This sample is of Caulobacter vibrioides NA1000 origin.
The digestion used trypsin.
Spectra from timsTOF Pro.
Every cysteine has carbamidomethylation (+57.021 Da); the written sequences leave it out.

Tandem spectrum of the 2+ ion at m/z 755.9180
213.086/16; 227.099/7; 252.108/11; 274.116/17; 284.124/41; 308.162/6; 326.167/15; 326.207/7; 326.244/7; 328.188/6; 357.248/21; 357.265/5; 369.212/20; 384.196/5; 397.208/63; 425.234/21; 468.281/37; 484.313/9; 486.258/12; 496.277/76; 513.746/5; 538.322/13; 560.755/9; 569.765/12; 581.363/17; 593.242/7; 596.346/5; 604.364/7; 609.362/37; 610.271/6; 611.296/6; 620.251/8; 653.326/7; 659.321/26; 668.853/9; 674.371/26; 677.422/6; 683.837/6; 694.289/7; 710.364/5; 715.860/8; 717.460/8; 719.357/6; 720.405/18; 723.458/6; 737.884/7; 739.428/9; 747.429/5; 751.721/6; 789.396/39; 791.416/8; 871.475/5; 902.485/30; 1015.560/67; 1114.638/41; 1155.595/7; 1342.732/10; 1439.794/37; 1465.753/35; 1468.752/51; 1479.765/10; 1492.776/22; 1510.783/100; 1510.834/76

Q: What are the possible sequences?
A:
1) APDLVILDWMLPK (99%)

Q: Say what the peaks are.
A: 213.086 -> internal PD, 284.124 -> b3, 326.244 -> internal LVI, 328.188 -> internal DLV, 357.248 -> y3, 369.212 -> a4, 397.208 -> b4, 468.281 -> a5, 496.277 -> b5, 538.322 -> internal PDLVI, 581.363 -> a6, 609.362 -> b6, 674.371 -> y5, 720.405 -> y12²⁺, 789.396 -> y6, 902.485 -> y7, 1015.560 -> y8, 1114.638 -> y9, 1342.732 -> y11, 1439.794 -> y12, 1510.834 -> precursor